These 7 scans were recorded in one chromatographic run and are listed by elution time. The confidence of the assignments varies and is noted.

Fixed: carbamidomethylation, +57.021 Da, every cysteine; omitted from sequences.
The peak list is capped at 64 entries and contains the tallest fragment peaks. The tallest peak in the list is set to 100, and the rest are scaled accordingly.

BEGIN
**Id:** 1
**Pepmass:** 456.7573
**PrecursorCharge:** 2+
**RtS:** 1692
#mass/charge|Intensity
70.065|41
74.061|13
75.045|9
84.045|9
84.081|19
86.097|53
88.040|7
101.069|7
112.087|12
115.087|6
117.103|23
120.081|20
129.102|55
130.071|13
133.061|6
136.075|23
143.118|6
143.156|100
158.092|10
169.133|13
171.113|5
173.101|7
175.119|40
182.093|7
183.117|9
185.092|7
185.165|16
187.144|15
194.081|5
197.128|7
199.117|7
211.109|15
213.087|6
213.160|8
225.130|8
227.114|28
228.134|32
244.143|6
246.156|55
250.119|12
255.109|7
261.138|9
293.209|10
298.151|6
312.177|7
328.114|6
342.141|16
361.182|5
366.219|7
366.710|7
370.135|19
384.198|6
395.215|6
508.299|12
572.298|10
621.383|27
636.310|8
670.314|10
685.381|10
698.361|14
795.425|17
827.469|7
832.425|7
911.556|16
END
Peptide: VQLLM(+15.99)HR
Assignment confidence: 0.65
Could also be: -
Peak identities:
175.119 y1 +R
312.177 y2 +H
572.298 y4 +LM(+15.99)
685.381 y5 +L
228.134 b2 +VQ
158.092 y1-NH3
395.215 y3-CH4SO
508.299 y4-CH4SO
621.383 y5-CH4SO
211.109 b2-NH3
84.045 Q-NH3 immonium
86.097 L/I immonium
101.069 Q immonium
112.087 R-NH3 immonium

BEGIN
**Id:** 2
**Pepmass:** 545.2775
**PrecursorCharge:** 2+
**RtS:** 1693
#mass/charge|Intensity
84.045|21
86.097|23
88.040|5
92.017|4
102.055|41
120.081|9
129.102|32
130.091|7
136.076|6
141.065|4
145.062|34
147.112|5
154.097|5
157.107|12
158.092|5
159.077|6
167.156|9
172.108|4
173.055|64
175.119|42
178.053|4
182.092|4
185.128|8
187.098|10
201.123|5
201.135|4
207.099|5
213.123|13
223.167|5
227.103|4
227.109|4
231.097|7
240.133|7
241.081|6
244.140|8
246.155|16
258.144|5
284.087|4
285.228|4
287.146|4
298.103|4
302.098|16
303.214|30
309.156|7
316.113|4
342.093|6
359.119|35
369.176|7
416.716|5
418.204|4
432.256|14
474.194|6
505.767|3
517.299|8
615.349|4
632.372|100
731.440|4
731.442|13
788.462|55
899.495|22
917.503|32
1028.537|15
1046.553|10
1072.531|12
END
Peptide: unassigned

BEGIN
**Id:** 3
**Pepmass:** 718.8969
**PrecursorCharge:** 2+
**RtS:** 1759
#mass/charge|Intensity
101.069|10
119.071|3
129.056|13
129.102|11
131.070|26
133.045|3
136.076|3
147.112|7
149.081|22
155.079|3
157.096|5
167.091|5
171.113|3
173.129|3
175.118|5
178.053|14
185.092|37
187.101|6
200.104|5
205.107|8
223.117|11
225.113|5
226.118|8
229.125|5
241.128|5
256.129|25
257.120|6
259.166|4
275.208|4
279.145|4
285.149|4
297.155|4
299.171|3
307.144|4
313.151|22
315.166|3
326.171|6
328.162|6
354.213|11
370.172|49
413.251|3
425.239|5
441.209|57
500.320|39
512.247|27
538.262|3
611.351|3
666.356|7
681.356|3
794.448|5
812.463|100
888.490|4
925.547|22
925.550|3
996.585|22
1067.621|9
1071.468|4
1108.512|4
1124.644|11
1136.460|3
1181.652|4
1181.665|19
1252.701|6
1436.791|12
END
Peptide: not identified

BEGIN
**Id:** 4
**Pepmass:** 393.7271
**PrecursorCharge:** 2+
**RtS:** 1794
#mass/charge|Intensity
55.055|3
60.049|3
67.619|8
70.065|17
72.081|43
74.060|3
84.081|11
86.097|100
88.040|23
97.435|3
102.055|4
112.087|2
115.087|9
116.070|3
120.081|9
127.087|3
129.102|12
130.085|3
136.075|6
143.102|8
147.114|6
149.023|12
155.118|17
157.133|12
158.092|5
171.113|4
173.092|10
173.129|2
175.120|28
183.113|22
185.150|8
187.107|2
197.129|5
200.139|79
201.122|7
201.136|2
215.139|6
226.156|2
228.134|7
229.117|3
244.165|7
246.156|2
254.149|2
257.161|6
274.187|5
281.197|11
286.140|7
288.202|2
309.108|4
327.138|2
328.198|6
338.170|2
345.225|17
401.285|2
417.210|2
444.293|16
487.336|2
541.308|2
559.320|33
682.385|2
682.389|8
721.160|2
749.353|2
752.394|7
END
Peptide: NIDVAVR
Assignment confidence: 0.85
Could also be: -
Mods: none | Formula: C33H59N11O11 | Monoisotopic mass: 785.4396 Da | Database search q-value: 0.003
Peak identities:
175.120 y1 +R
274.187 y2 +V
345.225 y3 +A
444.293 y4 +V
559.320 y5 +D
228.134 b2 +NI
158.092 y1-NH3
257.161 y2-NH3
328.198 y3-NH3
541.308 y5-H2O
200.139 a2
171.113 int VA
201.122 int ID-CO
229.117 int ID
286.140 int DVA
72.081 V immonium
86.097 L/I immonium
88.040 D immonium
112.087 R-NH3 immonium

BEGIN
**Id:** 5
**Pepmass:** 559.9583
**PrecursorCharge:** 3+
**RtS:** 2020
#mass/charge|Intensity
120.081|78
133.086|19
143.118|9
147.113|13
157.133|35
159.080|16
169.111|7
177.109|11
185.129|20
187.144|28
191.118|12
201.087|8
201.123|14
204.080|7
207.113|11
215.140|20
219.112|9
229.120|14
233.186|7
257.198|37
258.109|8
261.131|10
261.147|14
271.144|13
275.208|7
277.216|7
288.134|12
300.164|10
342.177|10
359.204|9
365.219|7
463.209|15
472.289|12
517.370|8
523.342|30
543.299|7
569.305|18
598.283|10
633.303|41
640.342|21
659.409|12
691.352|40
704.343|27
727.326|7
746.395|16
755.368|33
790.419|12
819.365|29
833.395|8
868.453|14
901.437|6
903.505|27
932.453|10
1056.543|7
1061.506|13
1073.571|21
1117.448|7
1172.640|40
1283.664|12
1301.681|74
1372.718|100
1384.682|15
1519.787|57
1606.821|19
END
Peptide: ASFAEVTTRNELPSR
Assignment confidence: 0.95
Could also be: -
Mods: none | Formula: C71H116N22O25 | Monoisotopic mass: 1676.8482 Da | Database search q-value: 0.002
Peak identities:
359.204 y3 +PSR
472.289 y4 +L
1073.571 y9
1172.640 y10 +V
1301.681 y11 +E
1372.718 y12 +A
1519.787 y13 +F
1606.821 y14 +S
342.177 y3-NH3
1056.543 y9-NH3
1283.664 y11-H2O
288.134 b3-H2O
120.081 F immonium
Likely also present: ALIDAPDM(+15.99)VR, charge 2, m/z 558.79; its peaks: b2 185.129, y5 633.303, y6 704.343, y7 819.365, y8 932.453

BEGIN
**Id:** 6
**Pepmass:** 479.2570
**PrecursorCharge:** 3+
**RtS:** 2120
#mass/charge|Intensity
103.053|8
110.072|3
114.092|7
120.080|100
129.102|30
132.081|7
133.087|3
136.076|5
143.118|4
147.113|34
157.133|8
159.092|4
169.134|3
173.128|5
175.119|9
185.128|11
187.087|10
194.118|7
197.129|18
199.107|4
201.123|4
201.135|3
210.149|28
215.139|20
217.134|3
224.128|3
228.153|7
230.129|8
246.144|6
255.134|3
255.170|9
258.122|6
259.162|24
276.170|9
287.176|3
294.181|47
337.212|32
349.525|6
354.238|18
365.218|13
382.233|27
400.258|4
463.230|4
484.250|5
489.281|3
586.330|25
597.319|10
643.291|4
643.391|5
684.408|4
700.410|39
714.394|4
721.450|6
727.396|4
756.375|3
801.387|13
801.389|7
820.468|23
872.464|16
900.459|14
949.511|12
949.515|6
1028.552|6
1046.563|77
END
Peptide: EIFPETRYPGVK
Assignment confidence: 0.90
Could also be: -
Mods: none | Formula: C67H102N16O19 | Monoisotopic mass: 1434.7507 Da | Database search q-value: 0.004
Peak identities:
147.113 y1 +K
400.258 y4 +PGV
820.468 y7 +TRY
949.511 y8 +E
1046.563 y9 +P
349.525 y9+++
597.319 y10++ +F
129.102 y1-H2O
1028.552 y9-H2O
215.139 a2
484.250 int PETR
120.080 F immonium
136.076 Y immonium

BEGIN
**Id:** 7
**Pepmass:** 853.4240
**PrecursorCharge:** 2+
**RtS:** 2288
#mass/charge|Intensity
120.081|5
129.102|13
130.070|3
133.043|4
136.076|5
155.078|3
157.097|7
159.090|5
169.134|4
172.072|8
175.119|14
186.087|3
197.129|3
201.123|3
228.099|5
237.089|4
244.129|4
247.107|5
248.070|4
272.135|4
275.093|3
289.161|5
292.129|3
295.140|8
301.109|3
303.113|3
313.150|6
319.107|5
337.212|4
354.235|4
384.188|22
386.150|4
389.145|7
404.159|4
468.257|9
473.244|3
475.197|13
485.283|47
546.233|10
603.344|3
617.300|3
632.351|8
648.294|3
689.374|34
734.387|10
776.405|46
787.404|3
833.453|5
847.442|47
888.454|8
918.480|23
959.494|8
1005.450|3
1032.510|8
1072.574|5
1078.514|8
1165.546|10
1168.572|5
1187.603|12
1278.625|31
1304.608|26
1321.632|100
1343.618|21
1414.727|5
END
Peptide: QYNIDLATVAGSGPSGR
Assignment confidence: 0.90
Could also be: -
Mods: none | Formula: C72H116N22O26 | Monoisotopic mass: 1704.8431 Da | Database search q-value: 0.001
Peak identities:
175.119 y1 +R
473.244 y5
617.300 y7 +GS
787.404 y9 +VA
888.454 y10 +T
959.494 y11 +A
1072.574 y12 +L
1187.603 y13 +D
1414.727 y15 +NI
292.129 b2 +QY
389.145 b3-NH3
136.076 Y immonium

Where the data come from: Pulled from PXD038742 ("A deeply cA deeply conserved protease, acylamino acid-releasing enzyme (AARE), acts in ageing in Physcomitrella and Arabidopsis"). Protonema extracts; anti-GFP (GFP-Trap) immunoprecipitation of Citrine-tagged AARE; SDS-PAGE band excision or on-bead trypsin digestion, C18 StageTips; nanoLC-MS/MS on Orbitrap Q Exactive Plus; Mascot and MaxQuant label-free quantification. Sample conditions: organism: Physcomitrella patens. The enzyme used for digestion was trypsin.